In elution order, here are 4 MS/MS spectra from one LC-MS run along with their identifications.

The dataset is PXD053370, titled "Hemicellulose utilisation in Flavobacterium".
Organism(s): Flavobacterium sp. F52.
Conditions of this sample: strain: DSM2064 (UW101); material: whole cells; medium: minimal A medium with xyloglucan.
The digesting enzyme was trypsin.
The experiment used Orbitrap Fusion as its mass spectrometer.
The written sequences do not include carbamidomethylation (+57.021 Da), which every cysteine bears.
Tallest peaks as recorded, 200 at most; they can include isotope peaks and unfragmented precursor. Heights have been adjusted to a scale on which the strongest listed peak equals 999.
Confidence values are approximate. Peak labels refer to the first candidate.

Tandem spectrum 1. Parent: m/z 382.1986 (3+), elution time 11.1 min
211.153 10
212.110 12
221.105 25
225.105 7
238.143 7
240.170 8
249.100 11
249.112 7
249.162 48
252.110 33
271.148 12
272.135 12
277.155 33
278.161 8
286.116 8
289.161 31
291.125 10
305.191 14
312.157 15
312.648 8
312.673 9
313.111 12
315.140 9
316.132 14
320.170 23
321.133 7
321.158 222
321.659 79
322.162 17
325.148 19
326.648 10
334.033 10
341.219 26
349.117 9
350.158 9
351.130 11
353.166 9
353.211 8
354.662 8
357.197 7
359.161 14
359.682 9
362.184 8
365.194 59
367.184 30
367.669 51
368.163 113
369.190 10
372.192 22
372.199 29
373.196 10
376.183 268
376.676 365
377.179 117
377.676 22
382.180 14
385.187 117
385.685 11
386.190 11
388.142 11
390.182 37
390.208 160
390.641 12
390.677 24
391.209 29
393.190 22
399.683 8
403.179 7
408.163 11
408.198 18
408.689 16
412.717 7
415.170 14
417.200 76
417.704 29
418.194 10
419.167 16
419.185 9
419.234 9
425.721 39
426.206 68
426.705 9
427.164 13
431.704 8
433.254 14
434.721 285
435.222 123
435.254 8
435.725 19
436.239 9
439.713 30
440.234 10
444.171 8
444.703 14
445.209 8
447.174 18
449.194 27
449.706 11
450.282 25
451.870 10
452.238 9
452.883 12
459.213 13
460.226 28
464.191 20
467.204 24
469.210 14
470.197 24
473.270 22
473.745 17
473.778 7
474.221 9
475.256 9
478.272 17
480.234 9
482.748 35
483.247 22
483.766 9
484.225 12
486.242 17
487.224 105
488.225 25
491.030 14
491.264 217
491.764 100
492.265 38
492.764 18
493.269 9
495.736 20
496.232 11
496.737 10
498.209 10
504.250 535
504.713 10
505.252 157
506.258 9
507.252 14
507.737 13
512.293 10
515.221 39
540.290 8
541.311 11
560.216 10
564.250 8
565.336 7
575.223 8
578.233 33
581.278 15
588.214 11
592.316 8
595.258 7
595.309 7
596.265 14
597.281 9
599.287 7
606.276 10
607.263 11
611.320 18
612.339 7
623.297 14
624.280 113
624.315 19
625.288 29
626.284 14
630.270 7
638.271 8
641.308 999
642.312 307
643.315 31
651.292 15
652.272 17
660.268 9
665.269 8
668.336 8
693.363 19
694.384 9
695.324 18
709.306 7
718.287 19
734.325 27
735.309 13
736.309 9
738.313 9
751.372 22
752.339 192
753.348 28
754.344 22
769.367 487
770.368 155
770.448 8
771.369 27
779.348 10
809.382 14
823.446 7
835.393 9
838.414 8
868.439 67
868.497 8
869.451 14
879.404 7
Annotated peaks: 289.161 y2 +NR, 390.208 y3 +T, 504.250 y4 +N, 641.308 y5 +H, 321.158 y5^2+, 769.367 y6 +Q, 385.187 y6^2+, 868.439 y7 +V, 434.721 y7^2+, 491.264 y8^2+ +L, 277.155 b2 +YL, 272.135 y2-NH3, 372.199 y3-H2O, 486.242 y4-H2O, 487.224 y4-NH3, 623.297 y5-H2O, 624.280 y5-NH3, 312.648 y5-NH3^2+, 752.339 y6-NH3, 376.183 y6-H2O^2+, 376.676 y6-NH3^2+, 425.721 y7-H2O^2+, 426.206 y7-NH3^2+, 482.748 y8-NH3^2+, 624.315 b5-NH3, 369.190 b6-H2O^2+, 838.414 b7-H2O, 249.162 a2, 252.110 int HN, 341.219 int LVQ, 365.194 int VQH, 478.272 int LVQH, 278.161 b2 iso1, 321.659 y5^2+ iso1, 322.162 y5^2+ iso2, 377.179 y6-NH3^2+ iso1, 391.209 y3 iso1, 426.705 y7-NH3^2+ iso1, 435.222 y7^2+ iso1, 435.725 y7^2+ iso2, 483.247 y8-NH3^2+ iso1, 488.225 y4-NH3 iso1, 491.764 y8^2+ iso1, 492.265 y8^2+ iso2, 492.764 y8^2+ iso3, 505.252 y4 iso1, 506.258 y4 iso2, 625.288 y5-NH3 iso1, 642.312 y5 iso1, 643.315 y5 iso2, 753.348 y6-NH3 iso1, 770.368 y6 iso1, 771.369 y6 iso2
Putative peptide: YLVQHNTNR (firm)

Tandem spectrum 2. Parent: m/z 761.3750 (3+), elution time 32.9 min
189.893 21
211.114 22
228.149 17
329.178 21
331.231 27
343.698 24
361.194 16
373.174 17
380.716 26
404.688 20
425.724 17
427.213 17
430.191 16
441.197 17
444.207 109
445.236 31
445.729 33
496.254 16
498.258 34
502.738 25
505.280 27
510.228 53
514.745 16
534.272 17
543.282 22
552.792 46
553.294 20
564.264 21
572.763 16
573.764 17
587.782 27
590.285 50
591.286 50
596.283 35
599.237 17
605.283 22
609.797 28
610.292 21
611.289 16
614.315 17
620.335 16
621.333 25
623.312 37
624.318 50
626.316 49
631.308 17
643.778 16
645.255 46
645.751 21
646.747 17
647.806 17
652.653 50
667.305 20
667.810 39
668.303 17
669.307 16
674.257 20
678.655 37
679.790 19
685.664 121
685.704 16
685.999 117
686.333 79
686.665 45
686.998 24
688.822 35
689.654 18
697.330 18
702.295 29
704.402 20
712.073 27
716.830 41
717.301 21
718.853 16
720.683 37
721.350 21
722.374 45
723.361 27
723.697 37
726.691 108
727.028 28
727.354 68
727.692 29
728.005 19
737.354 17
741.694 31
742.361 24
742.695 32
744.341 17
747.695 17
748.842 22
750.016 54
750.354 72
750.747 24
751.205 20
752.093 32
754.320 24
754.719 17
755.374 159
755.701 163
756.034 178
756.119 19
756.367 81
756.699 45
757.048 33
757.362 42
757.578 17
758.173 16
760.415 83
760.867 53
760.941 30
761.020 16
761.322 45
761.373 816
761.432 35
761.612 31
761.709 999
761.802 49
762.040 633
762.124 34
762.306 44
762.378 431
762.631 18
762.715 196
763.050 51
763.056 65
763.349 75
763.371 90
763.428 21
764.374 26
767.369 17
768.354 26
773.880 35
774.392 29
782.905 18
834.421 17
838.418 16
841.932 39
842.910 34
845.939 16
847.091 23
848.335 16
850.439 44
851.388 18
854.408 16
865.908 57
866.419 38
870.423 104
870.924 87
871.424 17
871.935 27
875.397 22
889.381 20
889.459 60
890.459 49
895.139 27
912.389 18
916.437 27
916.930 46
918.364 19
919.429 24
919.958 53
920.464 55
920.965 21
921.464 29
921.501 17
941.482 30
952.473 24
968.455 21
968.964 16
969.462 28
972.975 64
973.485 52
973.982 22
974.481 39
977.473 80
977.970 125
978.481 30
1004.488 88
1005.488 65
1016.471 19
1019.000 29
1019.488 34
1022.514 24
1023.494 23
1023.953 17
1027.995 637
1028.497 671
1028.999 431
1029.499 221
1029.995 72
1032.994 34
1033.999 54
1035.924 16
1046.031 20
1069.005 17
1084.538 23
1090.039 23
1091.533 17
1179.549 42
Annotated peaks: 331.231 y3 +IAK, 380.716 y7^2+, 889.459 y8 +E, 445.236 y8^2+, 1004.488 y9 +D, 502.738 y9^2+, 609.797 y11^2+ +DV, 667.305 y12^2+ +D, 716.830 y13^2+ +V, 841.932 y15^2+ +HI, 870.423 y16^2+ +G, 919.958 y17^2+ +V, 977.473 y18^2+ +D, 1027.995 y19^2+ +T, 685.664 y19^3+, 1084.538 y20^2+ +I, 723.361 y20^3+, 329.178 b3 +NIT, 444.207 b4 +D, 543.282 b5 +V, 737.354 b7 +GH, 850.439 b8 +I, 425.724 b8^2+, 1179.549 b11 +VDD, 590.285 b11^2+, 697.330 b13^2+ +VD, 912.389 b17^2+, 1032.994 b19^2+ +KI, 968.455 y18-H2O^2+, 1019.000 y19-H2O^2+, 1019.488 y19-NH3^2+, 631.308 b12-NH3^2+, 688.822 b13-NH3^2+, 755.374 parent-H2O^3+, 761.373 parent^3+, 430.191 int GEDK, 685.999 y19^3+ iso1, 686.333 y19^3+ iso2, 686.665 y19^3+ iso3, 723.697 y20^3+ iso1, 755.701 parent-H2O^3+ iso1, 756.034 parent-H2O^3+ iso2, 756.367 parent-H2O^3+ iso3, 761.709 parent^3+ iso1, 762.040 parent^3+ iso2, 762.378 parent^3+ iso3, 870.924 y16^2+ iso1, 871.424 y16^2+ iso2, 890.459 y8 iso1, 920.464 y17^2+ iso1, 920.965 y17^2+ iso2, 921.464 y17^2+ iso3, 968.964 y18-H2O^2+ iso1, 969.462 y18-H2O^2+ iso2, 977.970 y18^2+ iso1, 1005.488 y9 iso1, 1028.497 y19^2+ iso1, 1028.999 y19^2+ iso2, 1029.499 y19^2+ iso3
Putative peptide: NITDVGHIVDDVDEGEDKIAK (firm)

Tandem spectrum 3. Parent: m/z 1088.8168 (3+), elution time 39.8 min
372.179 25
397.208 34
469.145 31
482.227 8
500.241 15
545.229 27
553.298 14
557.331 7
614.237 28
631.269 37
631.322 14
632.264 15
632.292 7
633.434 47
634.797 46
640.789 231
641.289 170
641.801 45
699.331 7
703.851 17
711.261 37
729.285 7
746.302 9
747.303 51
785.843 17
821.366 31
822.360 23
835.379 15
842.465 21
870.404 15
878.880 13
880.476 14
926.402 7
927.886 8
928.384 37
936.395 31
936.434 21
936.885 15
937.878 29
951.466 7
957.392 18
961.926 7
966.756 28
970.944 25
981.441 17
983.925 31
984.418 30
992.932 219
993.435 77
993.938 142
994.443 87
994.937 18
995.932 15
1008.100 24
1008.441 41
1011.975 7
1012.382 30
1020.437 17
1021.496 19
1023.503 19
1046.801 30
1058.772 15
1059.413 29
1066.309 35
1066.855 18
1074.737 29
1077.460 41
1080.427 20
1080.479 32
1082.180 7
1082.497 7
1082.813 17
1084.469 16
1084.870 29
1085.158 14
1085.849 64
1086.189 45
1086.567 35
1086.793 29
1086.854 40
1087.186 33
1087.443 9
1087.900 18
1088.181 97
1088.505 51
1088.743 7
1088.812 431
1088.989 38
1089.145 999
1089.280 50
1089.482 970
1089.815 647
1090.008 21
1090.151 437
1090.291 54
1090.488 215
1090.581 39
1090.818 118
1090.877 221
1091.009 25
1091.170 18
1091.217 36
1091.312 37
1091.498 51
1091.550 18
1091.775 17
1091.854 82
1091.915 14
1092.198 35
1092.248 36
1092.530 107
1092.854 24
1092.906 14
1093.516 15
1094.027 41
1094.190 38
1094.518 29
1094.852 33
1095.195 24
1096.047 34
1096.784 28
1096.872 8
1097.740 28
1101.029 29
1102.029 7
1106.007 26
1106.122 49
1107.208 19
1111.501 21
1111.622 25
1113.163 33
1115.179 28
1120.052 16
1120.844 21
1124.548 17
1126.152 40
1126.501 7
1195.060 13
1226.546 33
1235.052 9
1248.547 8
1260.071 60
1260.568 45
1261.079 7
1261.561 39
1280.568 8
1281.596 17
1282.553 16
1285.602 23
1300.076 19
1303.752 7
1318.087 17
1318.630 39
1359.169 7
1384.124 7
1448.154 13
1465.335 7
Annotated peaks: 397.208 y3 +SYK, 553.298 y5 +GV, 926.402 y8 +EED, 1280.568 y11 +PAW, 640.789 y11^2+, 961.926 y17^2+, 1260.071 y22^2+, 1008.100 y26^3+, 372.179 b3 +ELE, 500.241 b4 +Q, 631.269 b5 +M, 746.302 b6 +D, 957.392 b8 +PN, 785.843 b13^2+, 821.366 b14^2+ +A, 878.880 b15^2+ +D, 936.395 b16^2+ +D, 992.932 b17^2+ +I, 632.292 y11-NH3^2+, 482.227 b4-H2O, 614.237 b5-NH3, 729.285 b6-NH3, 927.886 b16-NH3^2+, 983.925 b17-H2O^2+, 1082.813 parent-H2O^3+, 1088.812 parent^3+, 641.289 y11^2+ iso1, 984.418 b17-H2O^2+ iso1, 993.435 b17^2+ iso1, 993.938 b17^2+ iso2, 994.443 b17^2+ iso3, 1008.441 y26^3+ iso1, 1089.145 parent^3+ iso1, 1089.482 parent^3+ iso2, 1089.815 parent^3+ iso3, 1260.568 y22^2+ iso1, 1261.079 y22^2+ iso2
Putative peptide: ELEQMDPNFTHVEADDIPAWEEDGVSYK (good)

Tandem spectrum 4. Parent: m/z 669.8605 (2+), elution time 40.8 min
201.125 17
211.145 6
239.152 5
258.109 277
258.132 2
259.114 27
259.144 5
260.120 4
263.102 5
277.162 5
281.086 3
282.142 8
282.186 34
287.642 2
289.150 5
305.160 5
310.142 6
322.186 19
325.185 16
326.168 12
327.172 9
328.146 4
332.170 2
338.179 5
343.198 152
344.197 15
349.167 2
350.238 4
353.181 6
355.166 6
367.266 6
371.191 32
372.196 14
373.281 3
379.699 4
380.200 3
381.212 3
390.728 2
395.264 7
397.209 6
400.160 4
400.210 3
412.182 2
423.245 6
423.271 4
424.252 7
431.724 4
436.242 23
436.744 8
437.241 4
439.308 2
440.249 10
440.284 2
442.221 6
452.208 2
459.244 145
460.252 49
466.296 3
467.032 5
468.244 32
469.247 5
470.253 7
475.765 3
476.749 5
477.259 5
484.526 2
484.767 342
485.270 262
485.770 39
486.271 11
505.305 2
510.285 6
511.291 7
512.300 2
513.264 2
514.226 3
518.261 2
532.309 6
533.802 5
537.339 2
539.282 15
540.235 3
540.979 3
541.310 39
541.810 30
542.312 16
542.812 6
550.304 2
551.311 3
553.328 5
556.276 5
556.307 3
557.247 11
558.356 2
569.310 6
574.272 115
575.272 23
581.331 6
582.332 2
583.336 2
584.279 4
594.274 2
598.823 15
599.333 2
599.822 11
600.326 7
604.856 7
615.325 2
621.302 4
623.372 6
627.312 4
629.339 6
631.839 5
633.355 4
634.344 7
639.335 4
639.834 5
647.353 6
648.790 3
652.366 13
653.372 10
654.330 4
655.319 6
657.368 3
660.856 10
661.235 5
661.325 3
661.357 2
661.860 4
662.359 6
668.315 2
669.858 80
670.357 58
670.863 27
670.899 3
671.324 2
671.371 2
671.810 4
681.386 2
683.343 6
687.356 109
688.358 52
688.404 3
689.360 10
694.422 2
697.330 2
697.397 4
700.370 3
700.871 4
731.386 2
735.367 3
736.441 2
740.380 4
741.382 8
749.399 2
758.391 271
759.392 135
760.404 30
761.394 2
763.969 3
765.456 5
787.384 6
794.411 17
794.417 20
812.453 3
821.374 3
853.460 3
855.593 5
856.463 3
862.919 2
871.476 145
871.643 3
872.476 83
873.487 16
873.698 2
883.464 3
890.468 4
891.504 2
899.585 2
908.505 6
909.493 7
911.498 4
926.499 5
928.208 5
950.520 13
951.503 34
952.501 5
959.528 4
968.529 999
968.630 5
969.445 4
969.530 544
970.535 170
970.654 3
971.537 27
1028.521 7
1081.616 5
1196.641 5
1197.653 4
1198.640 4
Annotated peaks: 381.212 y3 +SFK, 468.244 y4 +S, 581.331 y5 +L, 968.529 y8 +HLH, 484.767 y8^2+, 634.344 y11^2+ +VAE, 371.191 b4, 758.391 b7 +HLH, 379.699 b7^2+, 871.476 b8 +L, 436.242 b8^2+, 700.370 y6-H2O, 950.520 y8-H2O, 951.503 y8-NH3, 475.765 y8-H2O^2+, 353.181 b4-H2O, 740.380 b7-H2O, 853.460 b8-H2O, 343.198 a4, 660.856 parent-H2O^2+, 669.858 parent^2+, 338.179 int HLS, 372.196 b4 iso1, 380.200 b7^2+ iso1, 436.744 b8^2+ iso1, 469.247 y4 iso1, 485.270 y8^2+ iso1, 485.770 y8^2+ iso2, 486.271 y8^2+ iso3, 582.332 y5 iso1, 661.357 parent-H2O^2+ iso1, 670.357 parent^2+ iso1, 670.863 parent^2+ iso2, 759.392 b7 iso1, 872.476 b8 iso1, 873.487 b8 iso2, 952.501 y8-NH3 iso1, 969.530 y8 iso1, 970.535 y8 iso2, 971.537 y8 iso3
Putative peptide: AVAEHLHLSSFK (good)